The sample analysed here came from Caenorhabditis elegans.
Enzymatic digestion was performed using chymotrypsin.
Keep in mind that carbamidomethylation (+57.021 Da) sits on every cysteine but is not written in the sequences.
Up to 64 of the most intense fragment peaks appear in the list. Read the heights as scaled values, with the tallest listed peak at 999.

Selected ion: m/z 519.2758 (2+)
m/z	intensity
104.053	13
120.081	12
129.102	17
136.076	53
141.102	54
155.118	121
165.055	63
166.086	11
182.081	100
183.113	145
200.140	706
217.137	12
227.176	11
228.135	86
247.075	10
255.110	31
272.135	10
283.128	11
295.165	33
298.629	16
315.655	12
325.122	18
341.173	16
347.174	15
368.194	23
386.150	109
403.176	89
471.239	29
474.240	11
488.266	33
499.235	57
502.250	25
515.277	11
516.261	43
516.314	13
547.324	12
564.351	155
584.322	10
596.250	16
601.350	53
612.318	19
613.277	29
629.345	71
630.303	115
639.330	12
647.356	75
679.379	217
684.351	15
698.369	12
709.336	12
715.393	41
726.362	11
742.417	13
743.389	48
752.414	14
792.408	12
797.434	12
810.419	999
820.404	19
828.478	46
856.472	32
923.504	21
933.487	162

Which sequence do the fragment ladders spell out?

A neutral mass of 1036.537 Da follows from the precursor at m/z 519.2758 with charge 2+.

y ions: C-terminus first, starting mass water plus a proton (19.018):
y1 182.081: +163.063 = Y
y2 295.165: +113.084 = L/I
y4 564.351: +269.186 = a gap that may be L/I + R (this step gives no order)
y5 679.379: +115.028 = D
y6 810.419: +131.040 = M
y7 923.504: +113.085 = L/I
From the last y ion up to MH+: 114.04 = N

The b ladder begins at 1.007 (a proton) and is read from the N-terminus:
b2 228.135: +227.128 = a gap that may be A + R, or L/I + N, or Q + V (this step gives no order)
b? 630.303: +402.168 = a stretch of undetermined residues
b? 743.389: +113.086 = L/I
b? 856.472: +113.083 = L/I
Last b ion to whole peptide (MH+, less water): 163.06 = Y

Between the cleavages of b 630.303 and y 564.351, by the precursor mass: 156.10 = R

The matched peptide is NIMDRILY, calculated mass 1036.538 Da. The masses do not tell L from I, so that choice is not read from the ladders.

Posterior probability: 99%
Fragment ions:
mz,ion
182.081,y1
295.165,y2
564.351,y4
679.379,y5
810.419,y6
923.504,y7
228.135,b2
630.303,b5
315.655,b5++
743.389,b6
856.472,b7
547.324,y4-NH3
792.408,y6-H2O
613.277,b5-NH3
726.362,b6-NH3
200.140,a2
715.393,a6
828.478,a7
227.176,IL internal
247.075,MD internal
272.135,DR internal
403.176,MDR internal
516.261,IMDR internal
104.053,imm M
136.076,imm Y